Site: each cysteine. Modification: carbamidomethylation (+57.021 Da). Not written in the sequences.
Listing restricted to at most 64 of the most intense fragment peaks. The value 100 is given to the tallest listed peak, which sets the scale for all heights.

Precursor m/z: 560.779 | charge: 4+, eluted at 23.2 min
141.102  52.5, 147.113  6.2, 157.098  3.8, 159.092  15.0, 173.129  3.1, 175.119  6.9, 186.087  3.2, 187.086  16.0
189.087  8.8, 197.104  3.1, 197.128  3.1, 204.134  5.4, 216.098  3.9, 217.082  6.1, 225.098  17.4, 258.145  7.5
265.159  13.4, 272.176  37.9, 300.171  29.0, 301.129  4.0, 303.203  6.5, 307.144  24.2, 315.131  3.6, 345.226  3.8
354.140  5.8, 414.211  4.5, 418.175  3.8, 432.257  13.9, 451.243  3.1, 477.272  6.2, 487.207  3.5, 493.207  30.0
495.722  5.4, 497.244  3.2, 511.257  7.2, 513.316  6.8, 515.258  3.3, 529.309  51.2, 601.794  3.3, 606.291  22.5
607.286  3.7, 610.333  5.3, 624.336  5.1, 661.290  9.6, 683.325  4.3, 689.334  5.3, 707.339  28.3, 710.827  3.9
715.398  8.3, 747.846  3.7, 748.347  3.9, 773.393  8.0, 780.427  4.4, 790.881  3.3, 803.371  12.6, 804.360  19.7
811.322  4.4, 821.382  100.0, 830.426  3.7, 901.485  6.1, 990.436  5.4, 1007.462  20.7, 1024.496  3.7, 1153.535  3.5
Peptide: SHENIDDPARADVYKPSLGR
Estimated probability: 0.90
Chemical formula: C95H150N30O33
Calculated mass: 2239.0982 Da
Matched intensity: 24%
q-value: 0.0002
Measured neutral mass: 2239.087 Da
Order taken from the database: S1-H2, N4-I5, P8-D12, Y14-K15, L18-G19
Peak annotations: [(529.309, "y5"), (225.098, "b2"), (432.257, "y4"), (265.159, "y5(2+)"), (661.290, "b12(2+)"), (715.398, "y13(2+)"), (258.145, "SLG internal"), (175.119, "y1"), (477.272, "y13(3+)"), (354.140, "b3"), (689.334, "b19(3+)"), (610.333, "PARADV internal"), (414.211, "ARAD internal"), (811.322, "b7"), (710.827, "b13(2+)"), (345.226, "y3"), (1024.496, "b19-18(2+)"), (830.426, "y15(2+)"), (197.104, "a2")]

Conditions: The material is from Arabidopsis thaliana. Freeze-dried seeds extracted in Tris/sucrose/KCl/MgCl2 buffer with cycloheximide and chloramphenicol; chloroform/methanol precipitation; tryptic digest; Oasis HLB SPE cleanup; nanoAcquity 2-D UPLC coupled to Q Exactive HF. Sample conditions: strain: Columbia-0; material: germinating seeds; genotype: wild type; extract: total protein, chloroform/methanol precipitation, tryptic digest. Cleaved with trypsin. The peptide ions were fragmented by HCD; the mass spectrometer was Q Exactive HF.